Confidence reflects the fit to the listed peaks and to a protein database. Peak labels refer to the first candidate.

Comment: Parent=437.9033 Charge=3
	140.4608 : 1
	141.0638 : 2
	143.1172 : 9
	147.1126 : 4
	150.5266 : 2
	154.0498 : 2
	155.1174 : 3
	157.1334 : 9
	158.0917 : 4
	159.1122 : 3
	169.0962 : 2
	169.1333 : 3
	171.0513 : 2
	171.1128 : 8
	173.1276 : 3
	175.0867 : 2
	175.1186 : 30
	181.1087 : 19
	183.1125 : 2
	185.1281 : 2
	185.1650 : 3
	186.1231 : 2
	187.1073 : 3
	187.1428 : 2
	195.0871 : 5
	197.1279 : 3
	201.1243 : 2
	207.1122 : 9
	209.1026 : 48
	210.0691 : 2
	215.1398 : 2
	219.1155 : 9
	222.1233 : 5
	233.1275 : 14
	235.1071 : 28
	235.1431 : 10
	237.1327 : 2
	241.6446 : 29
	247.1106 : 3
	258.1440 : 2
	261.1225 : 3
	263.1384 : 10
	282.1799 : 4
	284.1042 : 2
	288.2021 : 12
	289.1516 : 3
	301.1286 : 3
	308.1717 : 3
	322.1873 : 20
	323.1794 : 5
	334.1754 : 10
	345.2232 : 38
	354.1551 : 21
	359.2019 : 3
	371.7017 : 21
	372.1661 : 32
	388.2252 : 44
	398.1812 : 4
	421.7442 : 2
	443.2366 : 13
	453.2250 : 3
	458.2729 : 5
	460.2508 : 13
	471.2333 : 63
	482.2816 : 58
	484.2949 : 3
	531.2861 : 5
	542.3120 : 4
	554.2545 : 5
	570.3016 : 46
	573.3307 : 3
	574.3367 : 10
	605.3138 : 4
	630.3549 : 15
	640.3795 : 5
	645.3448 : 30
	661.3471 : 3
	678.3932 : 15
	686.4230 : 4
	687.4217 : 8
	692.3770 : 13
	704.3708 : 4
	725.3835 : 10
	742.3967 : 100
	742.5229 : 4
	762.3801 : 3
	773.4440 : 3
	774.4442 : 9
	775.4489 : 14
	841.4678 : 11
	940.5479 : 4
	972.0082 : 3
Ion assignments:
143.1172	int(GL-CO)
158.0917	y1-NH3+
169.1333	int(VP-CO)
171.1128	int(GL)
175.1186	y1+
181.1087	a2+
195.0871	int(HG)
197.1279	int(VP)
207.1122	int(AY-CO)
209.1026	b2+
233.1275	int(PY-CO)
235.1071	int(AY)
235.1431	int(YV-CO)
241.6446	y4++
261.1225	int(PY)
263.1384	int(YV)
288.2021	y2+
301.1286	int(YH)
308.1717	int(HGL)
323.1794	y5++
334.1754	int(AYV)
345.2232	y3+
354.1551	b3-H2O+
371.7017	y6++
372.1661	b3+
398.1812	int(PYH)
443.2366	a4+
453.2250	b4-H2O+
471.2333	b4+
482.2816	y4+
570.3016	b5+
645.3448	y5+
742.3967	y6+
841.4678	y7+
Peptide call: HAYVVPYHGLR
Est. probability: 0.99
Alternative assignments: -
Modifications: none
Chemical formula: C62H90N18O14
Monoisotopic mass: 1310.6884 Da
Matched intensity: 69%
Cleavages seen: 9 of 10
Protein: UDP-3-O-acyl-N-acetylglucosamine deacetylase (lpxC, Q6MKC0)
Protein's organism: Bdellovibrio bacteriovorus
Neutral mass: 1310.688 Da
Residues whose order the peaks leave open: H1-A2

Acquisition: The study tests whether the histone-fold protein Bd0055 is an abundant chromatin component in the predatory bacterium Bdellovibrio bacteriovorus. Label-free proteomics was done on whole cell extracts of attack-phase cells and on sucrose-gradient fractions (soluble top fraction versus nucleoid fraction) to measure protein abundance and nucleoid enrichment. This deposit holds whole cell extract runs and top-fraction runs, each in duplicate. Recorded for this sample: organism: Bdellovibrio bacteriovorus; material: cells; extract: whole cell extract; method: Q Exactive, HCD, 120 min gradient. For digestion, trypsin was used. The peptide ions were fragmented by HCD.